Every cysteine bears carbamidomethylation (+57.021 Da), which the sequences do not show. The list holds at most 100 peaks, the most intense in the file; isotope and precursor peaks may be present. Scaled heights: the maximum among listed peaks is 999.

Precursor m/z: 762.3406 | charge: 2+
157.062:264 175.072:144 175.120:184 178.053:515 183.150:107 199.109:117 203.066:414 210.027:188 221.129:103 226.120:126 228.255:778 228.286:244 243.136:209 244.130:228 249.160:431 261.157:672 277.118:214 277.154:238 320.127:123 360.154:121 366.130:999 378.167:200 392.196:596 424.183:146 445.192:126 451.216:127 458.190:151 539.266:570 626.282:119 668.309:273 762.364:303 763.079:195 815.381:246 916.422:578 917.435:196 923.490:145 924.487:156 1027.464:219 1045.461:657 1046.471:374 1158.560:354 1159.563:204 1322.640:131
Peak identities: a2 at 175.072, b2 at 203.066, LE internal at 243.136, y2-NH3 at 244.130, YL-CO internal at 249.160, y2 at 261.157, FE internal at 277.118, YL internal at 277.154, ETF-H2O internal at 360.154, b3 at 366.130, ETF internal at 378.167, y3 at 392.196, y4 at 539.266, y5 at 668.309, y6 at 815.381, y7 at 916.422, y8-H2O at 1027.464, y8 at 1045.461, y8 M+1 at 1046.471, y9 at 1158.560, y9 M+1 at 1159.563
Likeliest peptide: SDYLETFEFMNK, 0.99
Formula: C69H98N14O23S; Matched intensity: 64%; Backbone bonds with an ion: 9 of 11; Measured neutral mass: 1522.667 Da; Residues whose order the peaks leave open: S1-D2, N11-K12

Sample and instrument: The sample material stems from Temnothorax nylanderi. Enzyme: trypsin. MS/MS on Q Exactive HF, fragmentation by HCD.